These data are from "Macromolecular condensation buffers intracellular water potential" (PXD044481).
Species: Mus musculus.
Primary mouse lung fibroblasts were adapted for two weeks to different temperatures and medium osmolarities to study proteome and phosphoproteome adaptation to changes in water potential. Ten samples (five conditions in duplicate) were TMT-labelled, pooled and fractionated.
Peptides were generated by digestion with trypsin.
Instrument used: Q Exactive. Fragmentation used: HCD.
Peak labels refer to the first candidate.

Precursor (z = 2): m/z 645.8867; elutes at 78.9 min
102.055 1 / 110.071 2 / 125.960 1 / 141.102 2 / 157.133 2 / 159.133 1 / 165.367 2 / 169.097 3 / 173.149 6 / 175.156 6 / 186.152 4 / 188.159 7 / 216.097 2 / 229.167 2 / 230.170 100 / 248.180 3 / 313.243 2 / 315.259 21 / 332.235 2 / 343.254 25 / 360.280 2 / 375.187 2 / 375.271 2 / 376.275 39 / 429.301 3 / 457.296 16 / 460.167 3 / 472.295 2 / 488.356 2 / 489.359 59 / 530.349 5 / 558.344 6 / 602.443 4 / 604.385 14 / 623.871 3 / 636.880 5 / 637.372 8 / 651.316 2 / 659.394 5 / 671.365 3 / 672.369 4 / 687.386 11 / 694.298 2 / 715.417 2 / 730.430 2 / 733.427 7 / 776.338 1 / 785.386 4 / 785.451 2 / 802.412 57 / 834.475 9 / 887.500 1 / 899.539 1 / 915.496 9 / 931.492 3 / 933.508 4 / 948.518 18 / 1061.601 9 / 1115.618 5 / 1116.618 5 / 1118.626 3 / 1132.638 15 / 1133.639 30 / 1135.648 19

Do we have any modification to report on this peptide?
Yes, the peptide is modified: a TMT 6/10/11-plex tag on the N-terminus and a TMT 6/10/11-plex tag on K7.

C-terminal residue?
K, that is, lysine.

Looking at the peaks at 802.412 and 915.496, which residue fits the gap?
Taking the difference yields 113.084, in agreement with leucine or isoleucine (L/I), residue mass 113.084.

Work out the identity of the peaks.
102.055 = immonium E | 216.097 = int(NT) | 230.170 = cleaved tag | 315.259 = a1 | 343.254 = b1 | 376.275 = y1 | 429.301 = a2 | 457.296 = b2 | 460.167 = int(NTED) | 489.359 = y2 | 530.349 = a3 | 558.344 = b3 | 604.385 = y3 | 636.880 = prec-H2O^2 | 637.372 = prec-NH3^2 | 659.394 = a4 | 687.386 = b4 | 715.417 = y4-H2O | 733.427 = y4 | 785.386 = b5-NH3 | 802.412 = b5 | 834.475 = y5 | 887.500 = a6 | 915.496 = b6 | 931.492 = y6-NH3 | 948.518 = y6

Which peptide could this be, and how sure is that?
1) [TMT6plex]-LNTEDIK[TMT6plex] (firm, 99%)

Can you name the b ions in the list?
b1, b2, b3, b4, b5 and b6.

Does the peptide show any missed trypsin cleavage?
None were missed.

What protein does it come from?
ATP-citrate synthase (Acly, Q91V92), residues 160 to 166.

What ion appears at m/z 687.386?
m/z 687.386 corresponds to b4, i.e. the first 4 residues (LNTE), charge 1+.